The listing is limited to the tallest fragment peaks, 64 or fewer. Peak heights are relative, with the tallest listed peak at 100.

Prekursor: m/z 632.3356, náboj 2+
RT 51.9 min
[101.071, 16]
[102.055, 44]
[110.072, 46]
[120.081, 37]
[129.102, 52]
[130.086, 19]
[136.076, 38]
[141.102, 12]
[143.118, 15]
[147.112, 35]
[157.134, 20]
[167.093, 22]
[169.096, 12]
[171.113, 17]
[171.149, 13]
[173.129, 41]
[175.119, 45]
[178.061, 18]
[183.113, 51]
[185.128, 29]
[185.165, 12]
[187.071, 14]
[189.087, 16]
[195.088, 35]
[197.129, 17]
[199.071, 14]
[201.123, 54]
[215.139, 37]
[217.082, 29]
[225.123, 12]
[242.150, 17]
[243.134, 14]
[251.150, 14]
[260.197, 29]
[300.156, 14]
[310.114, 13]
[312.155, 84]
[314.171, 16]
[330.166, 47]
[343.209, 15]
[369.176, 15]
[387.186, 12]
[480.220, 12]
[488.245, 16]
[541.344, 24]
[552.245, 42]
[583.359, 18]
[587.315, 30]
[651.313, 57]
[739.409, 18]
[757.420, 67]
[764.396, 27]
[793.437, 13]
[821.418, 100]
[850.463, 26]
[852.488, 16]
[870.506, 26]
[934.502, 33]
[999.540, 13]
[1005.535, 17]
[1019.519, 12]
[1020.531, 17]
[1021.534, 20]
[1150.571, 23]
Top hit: ISELGLVEM(ox)TR (very high)
Calculated mass: 1262.6540 Da
Cleavages seen: 8 of 10
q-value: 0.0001
Protein match: Ribonuclease, Rne/Rng family (MXAN_5640, Q1D0P4)
Location: 646-656
Organism: Myxococcus xanthus
Precursor neutral mass: 1262.657 Da
Peak annotations: 102.055 is immonium E, 173.129 is a2, 175.119 is y1, 183.113 is b2-H2O, 201.123 is b2, 300.156 is int(ELG), 312.155 is b3-H2O, 330.166 is b3, 387.186 is int(SELG), 488.245 is y4-CH4SO, 552.245 is y4, 587.315 is y5-CH4SO, 651.313 is y5, 757.420 is y7-CH4SO, 764.396 is y6, 821.418 is y7, 870.506 is y8-CH4SO, 934.502 is y8, 999.540 is y9-CH4SO, 1150.571 is y10
Another precursor seems to contribute: IAEVLHINDLK/2 at m/z 632.87, with 147.112 is y1, 185.128 is b2, 260.197 is y2, 314.171 is b3, 739.409 is y6, 852.488 is y7, 1005.535 is b9

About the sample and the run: The sample derives from Myxococcus xanthus DK 1622. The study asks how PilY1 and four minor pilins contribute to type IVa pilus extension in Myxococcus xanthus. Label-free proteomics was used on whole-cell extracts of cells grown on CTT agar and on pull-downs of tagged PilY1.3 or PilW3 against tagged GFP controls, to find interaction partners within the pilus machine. Sample details: strain: DK1622 derivative. The proteins underwent trypsin digestion. MS instrument: Q Exactive.